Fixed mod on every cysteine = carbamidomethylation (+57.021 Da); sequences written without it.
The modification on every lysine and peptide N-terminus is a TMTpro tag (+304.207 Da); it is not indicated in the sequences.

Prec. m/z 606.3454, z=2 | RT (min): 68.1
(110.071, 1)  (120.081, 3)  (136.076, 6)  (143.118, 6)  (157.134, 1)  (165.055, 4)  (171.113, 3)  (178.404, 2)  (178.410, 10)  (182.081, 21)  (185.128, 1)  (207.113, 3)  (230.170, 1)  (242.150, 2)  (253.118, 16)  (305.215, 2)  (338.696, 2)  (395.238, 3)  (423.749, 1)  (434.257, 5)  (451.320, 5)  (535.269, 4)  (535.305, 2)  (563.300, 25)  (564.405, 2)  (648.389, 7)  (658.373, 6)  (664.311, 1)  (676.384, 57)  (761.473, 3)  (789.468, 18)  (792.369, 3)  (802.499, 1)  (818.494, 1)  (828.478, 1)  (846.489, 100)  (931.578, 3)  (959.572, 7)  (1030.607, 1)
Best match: EELIGIAY 99%
Error: -0.6 ppm
Explained intensity: 86%
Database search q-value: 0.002
Protein match: Fermitin family homolog 2 (FERMT2, Q96AC1)
Location: 583-590
Taxon: Homo sapiens
Peptide ends: one end was not made by the enzyme
Stretches of unproven order: none
Peaks accounted for:
m/z 136.076: immonium Y
m/z 143.118: int. IG-CO
m/z 157.134: int. IA-CO
m/z 171.113: int. IG
m/z 182.081: y1
m/z 185.128: int. IA
m/z 242.150: int. GIA
m/z 253.118: y2
m/z 305.215: cleaved tag
m/z 434.257: b1
m/z 535.305: a2
m/z 563.300: b2
m/z 648.389: a3
m/z 658.373: b3-H2O
m/z 676.384: b3
m/z 761.473: a4
m/z 789.468: b4
m/z 818.494: a5
m/z 828.478: b5-H2O
m/z 846.489: b5
m/z 931.578: a6
m/z 959.572: b6
m/z 1030.607: b7

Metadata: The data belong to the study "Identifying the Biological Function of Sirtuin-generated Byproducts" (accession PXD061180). Organism: Homo sapiens. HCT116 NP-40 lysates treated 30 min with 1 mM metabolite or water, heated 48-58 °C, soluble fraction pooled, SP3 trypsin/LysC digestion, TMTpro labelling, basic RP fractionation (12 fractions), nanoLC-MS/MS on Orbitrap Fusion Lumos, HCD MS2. Sample conditions: strain: HCT116; material: cell lysate; extract: soluble fraction after 48-58 °C heat gradient; multiplexed treatments: water control, O-acetyl-ADP-ribose, ADP-ribose, nicotinamide, NAD, AMP (1 mM each). The protein sample was treated with trypsin for digestion. Mass spectrometer Orbitrap Fusion Lumos, fragmentation HCD.